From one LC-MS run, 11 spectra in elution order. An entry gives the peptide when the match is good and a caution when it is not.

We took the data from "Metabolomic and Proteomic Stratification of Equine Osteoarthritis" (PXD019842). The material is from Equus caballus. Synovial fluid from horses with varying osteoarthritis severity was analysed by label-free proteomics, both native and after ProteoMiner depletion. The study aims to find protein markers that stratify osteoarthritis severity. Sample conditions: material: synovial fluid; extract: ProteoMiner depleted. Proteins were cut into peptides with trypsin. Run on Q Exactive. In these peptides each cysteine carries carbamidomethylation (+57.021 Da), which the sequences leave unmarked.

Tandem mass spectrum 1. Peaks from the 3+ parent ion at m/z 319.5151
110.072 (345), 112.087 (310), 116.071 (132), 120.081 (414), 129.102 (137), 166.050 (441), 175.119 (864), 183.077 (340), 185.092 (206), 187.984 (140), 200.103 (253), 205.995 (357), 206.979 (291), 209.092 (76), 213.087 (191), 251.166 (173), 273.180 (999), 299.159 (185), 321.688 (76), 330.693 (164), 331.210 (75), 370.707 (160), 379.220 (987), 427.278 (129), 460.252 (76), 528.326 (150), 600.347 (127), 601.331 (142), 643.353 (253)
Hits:
1. AQPDTLRR, 0.99
Modifications: none | Cleavages seen: 4 of 7 | Neutral mass: 955.523 Da
What each peak is: 112.087 -> R-NH3 immonium, 175.119 -> y(1), 183.077 -> b(2)-NH3, 185.092 -> int. PD-CO, 200.103 -> b(2), 213.087 -> int. PD, 273.180 -> y(4)^2+, 321.688 -> y(5)-H2O^2+, 330.693 -> y(5)^2+, 370.707 -> y(6)-NH3^2+, 379.220 -> y(6)^2+, 427.278 -> y(3)-NH3, 528.326 -> y(4)-NH3, 643.353 -> y(5)-NH3

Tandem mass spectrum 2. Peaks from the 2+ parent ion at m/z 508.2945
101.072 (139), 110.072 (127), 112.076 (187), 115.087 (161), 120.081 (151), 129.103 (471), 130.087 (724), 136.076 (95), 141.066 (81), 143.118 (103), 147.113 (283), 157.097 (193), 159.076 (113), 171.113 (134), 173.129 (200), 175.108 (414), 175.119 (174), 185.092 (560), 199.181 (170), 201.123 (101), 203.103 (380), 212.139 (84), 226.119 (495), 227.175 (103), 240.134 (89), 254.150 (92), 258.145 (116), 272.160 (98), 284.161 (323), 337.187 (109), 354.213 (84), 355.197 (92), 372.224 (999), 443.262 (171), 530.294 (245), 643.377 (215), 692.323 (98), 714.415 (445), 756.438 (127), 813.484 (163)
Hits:
1. TTVALSAPQK, 0.99
Modifications: none | Cleavages seen: 7 of 9 | Neutral mass: 1014.574 Da
What each peak is: 101.072 -> Q immonium, 129.103 -> y(1)-H2O, 130.087 -> y(1)-NH3, 141.066 -> int. SA-H2O, 143.118 -> int. VA-CO, 147.113 -> y(1), 159.076 -> int. SA, 171.113 -> int. VA, 173.129 -> int. TV-CO, 175.108 -> a(2), 185.092 -> b(2)-H2O, 201.123 -> int. TV, 203.103 -> b(2), 226.119 -> int. PQ, 254.150 -> int. TVA-H2O, 258.145 -> y(2)-NH3, 272.160 -> int. TVA, 284.161 -> b(3)-H2O, 354.213 -> y(3)-H2O, 355.197 -> b(4)-H2O, 372.224 -> y(3), 443.262 -> y(4), 530.294 -> y(5), 643.377 -> y(6), 714.415 -> y(7), 813.484 -> y(8)

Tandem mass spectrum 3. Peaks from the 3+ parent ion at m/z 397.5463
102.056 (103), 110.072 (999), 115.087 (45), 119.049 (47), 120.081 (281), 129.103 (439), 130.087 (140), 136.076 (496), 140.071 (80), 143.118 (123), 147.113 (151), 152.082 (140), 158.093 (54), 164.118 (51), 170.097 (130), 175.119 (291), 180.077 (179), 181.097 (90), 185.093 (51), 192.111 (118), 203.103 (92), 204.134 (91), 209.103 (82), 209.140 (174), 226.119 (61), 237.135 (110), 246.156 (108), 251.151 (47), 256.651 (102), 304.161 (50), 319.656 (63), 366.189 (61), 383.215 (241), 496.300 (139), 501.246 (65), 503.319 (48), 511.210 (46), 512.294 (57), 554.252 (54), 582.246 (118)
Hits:
1. HVCGGALIHAR, 0.99
Modifications: only the fixed ones | Cleavages seen: 7 of 10 | Neutral mass: 1189.617 Da
What each peak is: 110.072 -> H immonium, 158.093 -> y(1)-NH3, 175.119 -> y(1), 192.111 -> y(3)^2+, 209.103 -> int. HA, 209.140 -> a(2), 237.135 -> b(2), 246.156 -> y(2), 251.151 -> int. IH, 366.189 -> y(3)-NH3, 383.215 -> y(3), 496.300 -> y(4), 511.210 -> b(5), 554.252 -> a(6), 582.246 -> b(6)

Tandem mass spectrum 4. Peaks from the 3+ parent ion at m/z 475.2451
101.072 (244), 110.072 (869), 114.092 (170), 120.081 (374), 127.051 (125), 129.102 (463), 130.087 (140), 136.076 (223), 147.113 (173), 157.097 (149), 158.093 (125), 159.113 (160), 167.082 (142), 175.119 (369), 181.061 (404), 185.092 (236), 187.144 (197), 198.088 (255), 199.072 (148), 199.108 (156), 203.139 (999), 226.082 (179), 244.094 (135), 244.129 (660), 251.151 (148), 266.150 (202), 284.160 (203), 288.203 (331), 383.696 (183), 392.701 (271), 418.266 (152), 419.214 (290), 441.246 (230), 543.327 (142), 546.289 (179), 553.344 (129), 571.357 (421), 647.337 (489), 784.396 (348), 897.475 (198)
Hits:
1. QDPSVLHTEELR, 0.99
Modifications: none | Cleavages seen: 7 of 11 | Neutral mass: 1422.713 Da
What each peak is: 101.072 -> a(1), 110.072 -> H immonium, 158.093 -> y(1)-NH3, 175.119 -> y(1), 226.082 -> b(2)-H2O, 244.094 -> b(2), 266.150 -> int. PSV-H2O, 284.160 -> int. PSV, 288.203 -> y(2), 383.696 -> y(6)-H2O^2+, 392.701 -> y(6)^2+, 546.289 -> y(4), 647.337 -> y(5), 784.396 -> y(6), 897.475 -> y(7)

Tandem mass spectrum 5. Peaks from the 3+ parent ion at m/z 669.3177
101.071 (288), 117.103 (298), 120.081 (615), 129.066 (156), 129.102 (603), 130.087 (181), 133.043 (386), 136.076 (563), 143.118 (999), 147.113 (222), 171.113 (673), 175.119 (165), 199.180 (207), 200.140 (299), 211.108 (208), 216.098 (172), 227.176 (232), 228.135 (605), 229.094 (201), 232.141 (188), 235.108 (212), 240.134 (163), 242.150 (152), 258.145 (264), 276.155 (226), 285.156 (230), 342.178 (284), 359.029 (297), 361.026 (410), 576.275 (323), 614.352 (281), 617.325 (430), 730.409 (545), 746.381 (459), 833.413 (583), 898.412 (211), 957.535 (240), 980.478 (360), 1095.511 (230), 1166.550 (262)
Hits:
1. VQGCTSQAGCNLLNNIEK, 0.90
Modifications: only the fixed ones | Cleavages seen: 7 of 17 | Neutral mass: 2004.931 Da
What each peak is: 101.071 -> Q immonium, 129.102 -> y(1)-H2O, 130.087 -> y(1)-NH3, 133.043 -> C(cam) immonium, 147.113 -> y(1), 200.140 -> a(2), 211.108 -> b(2)-NH3, 228.135 -> b(2), 258.145 -> y(2)-H2O, 276.155 -> y(2), 285.156 -> b(3), 342.178 -> int. LNN, 617.325 -> y(5), 730.409 -> y(6), 957.535 -> y(8)

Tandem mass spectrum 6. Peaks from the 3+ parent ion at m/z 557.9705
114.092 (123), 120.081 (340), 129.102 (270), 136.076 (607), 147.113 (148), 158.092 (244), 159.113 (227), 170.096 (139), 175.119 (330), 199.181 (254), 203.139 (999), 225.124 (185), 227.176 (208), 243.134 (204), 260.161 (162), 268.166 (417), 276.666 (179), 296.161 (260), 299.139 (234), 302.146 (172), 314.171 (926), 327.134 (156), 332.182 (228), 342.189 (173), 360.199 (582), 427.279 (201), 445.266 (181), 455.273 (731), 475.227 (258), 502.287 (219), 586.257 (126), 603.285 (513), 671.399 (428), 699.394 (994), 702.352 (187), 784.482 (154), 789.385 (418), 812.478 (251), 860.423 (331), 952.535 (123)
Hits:
1. RGQLPFLASVQDQGR, 0.99
Modifications: none | Cleavages seen: 11 of 14 | Neutral mass: 1670.890 Da
What each peak is: 120.081 -> F immonium, 158.092 -> y(1)-NH3, 175.119 -> y(1), 276.666 -> b(5)^2+, 302.146 -> y(5)^2+, 342.189 -> b(3), 360.199 -> y(3), 427.279 -> a(4), 455.273 -> b(4), 475.227 -> y(4), 586.257 -> y(5)-NH3, 603.285 -> y(5), 671.399 -> a(6), 699.394 -> b(6), 702.352 -> y(6), 784.482 -> a(7), 789.385 -> y(7), 812.478 -> b(7), 860.423 -> y(8), 952.535 -> b(9)-H2O

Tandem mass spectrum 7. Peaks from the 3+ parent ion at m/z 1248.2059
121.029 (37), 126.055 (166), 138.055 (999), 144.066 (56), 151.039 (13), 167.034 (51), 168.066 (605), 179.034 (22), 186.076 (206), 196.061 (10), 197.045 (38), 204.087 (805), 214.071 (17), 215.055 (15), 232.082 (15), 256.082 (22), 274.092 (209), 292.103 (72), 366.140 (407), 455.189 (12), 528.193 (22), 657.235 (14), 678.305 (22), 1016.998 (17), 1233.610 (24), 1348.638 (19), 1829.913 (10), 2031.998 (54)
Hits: no peptide assigned
Neutral mass: 3741.596 Da

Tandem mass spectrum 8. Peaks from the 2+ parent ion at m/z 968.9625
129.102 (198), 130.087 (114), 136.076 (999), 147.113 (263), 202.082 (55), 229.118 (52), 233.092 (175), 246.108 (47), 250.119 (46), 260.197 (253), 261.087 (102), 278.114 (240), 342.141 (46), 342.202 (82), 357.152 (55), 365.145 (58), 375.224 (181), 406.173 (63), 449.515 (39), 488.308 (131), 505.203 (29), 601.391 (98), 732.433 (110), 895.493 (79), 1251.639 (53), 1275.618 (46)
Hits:
1. YNSGTYNNQYMILDLK, 0.99
Modifications: none | Cleavages seen: 10 of 15 | Neutral mass: 1935.910 Da
What each peak is: 129.102 -> y(1)-H2O, 130.087 -> y(1)-NH3, 136.076 -> Y immonium, 147.113 -> y(1), 202.082 -> int. NS, 229.118 -> int. LD, 246.108 -> int. SGT, 250.119 -> a(2), 260.197 -> y(2), 261.087 -> b(2)-NH3, 278.114 -> b(2), 342.202 -> int. ILD, 357.152 -> int. NNQ, 365.145 -> b(3), 375.224 -> y(3), 406.173 -> int. NQY, 488.308 -> y(4), 505.203 -> b(5)-H2O, 601.391 -> y(5), 732.433 -> y(6), 895.493 -> y(7), 1251.639 -> y(10)

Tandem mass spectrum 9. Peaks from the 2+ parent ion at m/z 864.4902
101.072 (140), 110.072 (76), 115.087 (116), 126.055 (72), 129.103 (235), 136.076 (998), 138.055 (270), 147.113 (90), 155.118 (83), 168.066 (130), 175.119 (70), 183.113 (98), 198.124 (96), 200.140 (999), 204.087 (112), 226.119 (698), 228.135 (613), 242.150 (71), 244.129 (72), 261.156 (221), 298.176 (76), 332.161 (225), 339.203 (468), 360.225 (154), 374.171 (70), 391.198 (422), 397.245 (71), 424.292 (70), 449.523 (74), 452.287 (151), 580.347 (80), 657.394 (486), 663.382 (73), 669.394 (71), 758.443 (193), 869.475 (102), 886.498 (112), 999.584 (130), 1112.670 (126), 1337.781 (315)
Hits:
1. NLYPQLIQTPSIVNK, 0.99
Modifications: none | Cleavages seen: 10 of 14 | Neutral mass: 1726.966 Da
What each peak is: 101.072 -> Q immonium, 129.103 -> y(1)-H2O, 136.076 -> Y immonium, 147.113 -> y(1), 198.124 -> int. PQ-CO, 200.140 -> a(2), 226.119 -> int. PQ, 228.135 -> b(2), 242.150 -> int. QL, 244.129 -> y(2)-NH3, 261.156 -> y(2), 298.176 -> int. PSI, 339.203 -> int. PQL, 360.225 -> y(3), 374.171 -> b(3)-NH3, 391.198 -> b(3), 397.245 -> int. PSIV, 452.287 -> int. PQLI, 580.347 -> int. PQLIQ, 657.394 -> y(6), 669.394 -> y(12)^2+, 758.443 -> y(7), 869.475 -> y(8)-NH3, 886.498 -> y(8), 999.584 -> y(9), 1112.670 -> y(10), 1337.781 -> y(12)

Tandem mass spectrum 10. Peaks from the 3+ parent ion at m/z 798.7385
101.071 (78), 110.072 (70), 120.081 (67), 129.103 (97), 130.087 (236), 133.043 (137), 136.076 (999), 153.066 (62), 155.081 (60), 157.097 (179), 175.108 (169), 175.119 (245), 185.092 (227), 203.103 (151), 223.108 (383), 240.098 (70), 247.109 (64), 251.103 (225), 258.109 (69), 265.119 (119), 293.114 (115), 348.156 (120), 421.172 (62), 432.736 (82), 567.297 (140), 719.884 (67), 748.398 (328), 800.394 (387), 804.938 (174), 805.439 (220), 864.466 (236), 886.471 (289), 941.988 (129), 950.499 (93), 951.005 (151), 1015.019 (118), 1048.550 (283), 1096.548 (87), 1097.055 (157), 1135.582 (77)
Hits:
1. TTYEQYLGSEYVTSITNLRR, 0.90
Modifications: none | Cleavages seen: 8 of 19 | Neutral mass: 2393.194 Da
What each peak is: 101.071 -> Q immonium, 136.076 -> Y immonium, 175.108 -> a(2), 175.119 -> y(1), 185.092 -> b(2)-H2O, 203.103 -> b(2), 240.098 -> int. EQ-H2O, 247.109 -> int. TY-H2O, 258.109 -> int. EQ, 265.119 -> int. TY, 293.114 -> int. YE, 348.156 -> b(3)-H2O, 421.172 -> int. YEQ, 719.884 -> y(12)^2+, 748.398 -> y(13)^2+, 804.938 -> y(14)^2+, 805.439 -> y(14)^2+ iso1, 886.471 -> y(15)^2+, 941.988 -> y(16)-NH3^2+, 950.499 -> y(16)^2+, 951.005 -> y(16)^2+ iso1, 1015.019 -> y(17)^2+, 1096.548 -> y(18)^2+, 1097.055 -> y(18)^2+ iso1
Likely interfering peptide: SYLSM(ox)VGSCCTSPSPTVCFLK, 3+, precursor 799.69. Ions: 251.103 -> b(2), 567.297 -> y(4), 864.466 -> y(7), 1048.550 -> y(9), 1135.582 -> y(10)

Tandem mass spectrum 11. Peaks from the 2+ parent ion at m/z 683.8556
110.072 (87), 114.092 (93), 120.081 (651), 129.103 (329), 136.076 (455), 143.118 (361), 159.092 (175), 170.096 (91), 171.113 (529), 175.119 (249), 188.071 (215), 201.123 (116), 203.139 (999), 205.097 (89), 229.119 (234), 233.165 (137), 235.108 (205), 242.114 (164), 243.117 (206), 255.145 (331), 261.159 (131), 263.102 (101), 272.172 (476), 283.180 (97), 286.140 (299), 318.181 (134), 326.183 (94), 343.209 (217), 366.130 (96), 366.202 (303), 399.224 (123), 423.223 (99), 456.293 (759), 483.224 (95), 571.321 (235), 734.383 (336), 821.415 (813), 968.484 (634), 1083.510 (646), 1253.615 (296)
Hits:
1. LGLDFSYDLAPR, 0.99
Modifications: none | Cleavages seen: 11 of 11 | Neutral mass: 1365.697 Da
What each peak is: 120.081 -> F immonium, 136.076 -> Y immonium, 143.118 -> a(2), 171.113 -> b(2), 175.119 -> y(1), 201.123 -> int. LD-CO, 229.119 -> int. LD, 235.108 -> int. FS, 255.145 -> y(2)-NH3, 263.102 -> int. DF, 272.172 -> y(2), 286.140 -> int. GLD, 326.183 -> y(3)-NH3, 343.209 -> y(3), 366.130 -> int. SYD, 399.224 -> b(4), 456.293 -> y(4), 571.321 -> y(5), 734.383 -> y(6), 821.415 -> y(7), 968.484 -> y(8), 1083.510 -> y(9), 1253.615 -> y(11)